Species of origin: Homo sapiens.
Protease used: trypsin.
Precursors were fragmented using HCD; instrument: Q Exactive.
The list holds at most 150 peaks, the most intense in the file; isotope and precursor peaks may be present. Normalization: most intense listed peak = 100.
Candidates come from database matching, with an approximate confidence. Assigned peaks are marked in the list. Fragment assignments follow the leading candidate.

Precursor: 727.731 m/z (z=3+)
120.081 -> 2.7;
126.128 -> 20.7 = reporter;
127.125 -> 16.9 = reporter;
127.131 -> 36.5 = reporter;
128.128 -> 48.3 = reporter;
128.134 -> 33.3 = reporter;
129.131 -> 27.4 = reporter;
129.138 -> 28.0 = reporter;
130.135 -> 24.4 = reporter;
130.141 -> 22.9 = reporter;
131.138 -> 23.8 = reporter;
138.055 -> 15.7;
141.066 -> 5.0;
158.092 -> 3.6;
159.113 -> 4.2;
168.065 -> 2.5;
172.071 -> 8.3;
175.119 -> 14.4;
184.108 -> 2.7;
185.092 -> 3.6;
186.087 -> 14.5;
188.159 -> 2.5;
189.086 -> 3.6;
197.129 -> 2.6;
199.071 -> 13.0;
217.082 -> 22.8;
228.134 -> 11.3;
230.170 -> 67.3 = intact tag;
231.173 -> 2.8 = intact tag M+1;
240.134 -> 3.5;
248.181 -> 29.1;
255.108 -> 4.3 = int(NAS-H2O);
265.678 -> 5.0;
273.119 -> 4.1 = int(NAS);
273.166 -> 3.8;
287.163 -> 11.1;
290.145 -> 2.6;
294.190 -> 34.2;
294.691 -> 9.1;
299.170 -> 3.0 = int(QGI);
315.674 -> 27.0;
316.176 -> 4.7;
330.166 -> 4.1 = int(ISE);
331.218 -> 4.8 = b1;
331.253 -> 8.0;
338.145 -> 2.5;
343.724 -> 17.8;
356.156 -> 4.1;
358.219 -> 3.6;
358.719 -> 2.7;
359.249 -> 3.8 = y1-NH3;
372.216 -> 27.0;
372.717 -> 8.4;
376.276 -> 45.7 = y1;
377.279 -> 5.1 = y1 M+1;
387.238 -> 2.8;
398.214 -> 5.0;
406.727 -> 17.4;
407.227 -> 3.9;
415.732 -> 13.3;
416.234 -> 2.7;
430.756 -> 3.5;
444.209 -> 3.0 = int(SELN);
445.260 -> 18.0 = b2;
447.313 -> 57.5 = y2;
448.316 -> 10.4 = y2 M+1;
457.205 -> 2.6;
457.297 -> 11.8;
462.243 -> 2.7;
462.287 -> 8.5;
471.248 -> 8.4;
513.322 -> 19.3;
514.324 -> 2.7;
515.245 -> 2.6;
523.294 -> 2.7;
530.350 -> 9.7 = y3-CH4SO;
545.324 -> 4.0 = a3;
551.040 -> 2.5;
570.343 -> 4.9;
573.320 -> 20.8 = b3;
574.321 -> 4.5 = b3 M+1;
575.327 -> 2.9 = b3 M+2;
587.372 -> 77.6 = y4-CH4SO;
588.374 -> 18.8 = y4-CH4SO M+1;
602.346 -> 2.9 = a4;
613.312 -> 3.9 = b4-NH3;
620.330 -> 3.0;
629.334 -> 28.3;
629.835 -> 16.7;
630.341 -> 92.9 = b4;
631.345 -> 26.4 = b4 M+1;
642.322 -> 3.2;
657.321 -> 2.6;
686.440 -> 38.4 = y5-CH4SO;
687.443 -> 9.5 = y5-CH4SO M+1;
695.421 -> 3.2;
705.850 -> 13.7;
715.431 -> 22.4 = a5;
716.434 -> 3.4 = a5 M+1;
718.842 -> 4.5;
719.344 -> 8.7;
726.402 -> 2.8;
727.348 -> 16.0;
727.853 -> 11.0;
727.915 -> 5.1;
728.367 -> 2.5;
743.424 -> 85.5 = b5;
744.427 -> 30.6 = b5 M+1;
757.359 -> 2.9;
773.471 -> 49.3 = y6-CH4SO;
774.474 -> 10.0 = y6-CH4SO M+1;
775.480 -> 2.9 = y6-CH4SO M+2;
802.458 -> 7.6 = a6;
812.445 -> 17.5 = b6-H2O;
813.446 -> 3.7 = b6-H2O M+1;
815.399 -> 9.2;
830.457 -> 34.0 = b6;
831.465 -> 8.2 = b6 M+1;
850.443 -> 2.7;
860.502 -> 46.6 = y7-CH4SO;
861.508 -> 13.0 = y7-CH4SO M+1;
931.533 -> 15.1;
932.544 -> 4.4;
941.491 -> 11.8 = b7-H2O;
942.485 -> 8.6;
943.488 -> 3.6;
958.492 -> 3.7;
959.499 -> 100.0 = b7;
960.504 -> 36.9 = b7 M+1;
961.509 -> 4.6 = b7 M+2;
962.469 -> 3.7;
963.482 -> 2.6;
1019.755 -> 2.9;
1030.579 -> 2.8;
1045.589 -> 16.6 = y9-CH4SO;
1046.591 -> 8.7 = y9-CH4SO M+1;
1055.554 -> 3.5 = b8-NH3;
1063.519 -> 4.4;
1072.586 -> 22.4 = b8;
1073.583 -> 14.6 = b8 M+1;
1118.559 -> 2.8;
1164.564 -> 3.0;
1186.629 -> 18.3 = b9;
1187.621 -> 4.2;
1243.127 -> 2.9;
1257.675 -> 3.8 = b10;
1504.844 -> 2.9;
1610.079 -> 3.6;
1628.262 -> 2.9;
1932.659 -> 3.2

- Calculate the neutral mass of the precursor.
  2180.171 Da, found by subtracting 1.00728 from the m/z and multiplying the difference by 3.

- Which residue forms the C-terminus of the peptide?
  Lysine (K)

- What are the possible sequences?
  [TMT6plex]-TNQGISELNASSVGM[Oxidation]AK[TMT6plex]
Confidence: 90%

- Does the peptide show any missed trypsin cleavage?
  The peptide contains none.